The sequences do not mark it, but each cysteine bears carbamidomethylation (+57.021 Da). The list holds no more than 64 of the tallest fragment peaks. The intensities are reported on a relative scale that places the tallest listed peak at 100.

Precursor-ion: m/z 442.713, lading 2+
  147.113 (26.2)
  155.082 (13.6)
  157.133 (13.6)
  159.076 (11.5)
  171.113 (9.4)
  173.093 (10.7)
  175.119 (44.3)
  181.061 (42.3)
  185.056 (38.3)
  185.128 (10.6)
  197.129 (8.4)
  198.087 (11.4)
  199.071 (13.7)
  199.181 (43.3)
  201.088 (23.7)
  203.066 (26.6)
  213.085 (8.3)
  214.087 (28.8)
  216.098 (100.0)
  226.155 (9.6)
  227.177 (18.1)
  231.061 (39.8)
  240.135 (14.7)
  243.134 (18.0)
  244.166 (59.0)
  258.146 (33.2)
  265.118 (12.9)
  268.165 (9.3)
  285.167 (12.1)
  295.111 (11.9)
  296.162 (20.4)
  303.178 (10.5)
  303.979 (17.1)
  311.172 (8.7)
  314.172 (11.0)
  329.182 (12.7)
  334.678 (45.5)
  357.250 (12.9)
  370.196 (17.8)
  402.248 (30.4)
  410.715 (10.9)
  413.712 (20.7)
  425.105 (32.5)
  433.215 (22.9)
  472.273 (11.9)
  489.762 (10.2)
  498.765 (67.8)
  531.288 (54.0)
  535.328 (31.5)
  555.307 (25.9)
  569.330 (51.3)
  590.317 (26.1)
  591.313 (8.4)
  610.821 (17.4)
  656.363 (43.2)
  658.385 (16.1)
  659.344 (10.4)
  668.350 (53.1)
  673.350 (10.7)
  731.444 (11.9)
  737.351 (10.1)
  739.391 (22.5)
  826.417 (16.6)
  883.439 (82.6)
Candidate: FM[Oxidation]LESNK (90%)
PTMs: oxidation on M2 | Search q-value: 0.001 | Observed mass: 883.411 Da | Order not shown by the fragments: L3-N6
What each peak is: 147.113: y1, 295.111: b2, 410.715: parent-CH4SO 2+, 590.317: y5, 673.350: y6-CH4SO, 737.351: y6
Likely co-fragmented peptide: SQLLGSAHEVQR (3+, m/z 442.24): 175.119: y1, 216.098: b2, 303.178: y2, 329.182: b3, 402.248: y3, 531.288: y4, 668.350: y5, 826.417: y7, 883.439: y8

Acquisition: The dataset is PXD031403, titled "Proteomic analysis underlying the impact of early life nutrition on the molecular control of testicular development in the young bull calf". The biological source of the sample is Bos taurus. The sample: material: testes parenchyma. The proteins were cleaved with trypsin. Spectra from Q Exactive, fragmentation method HCD.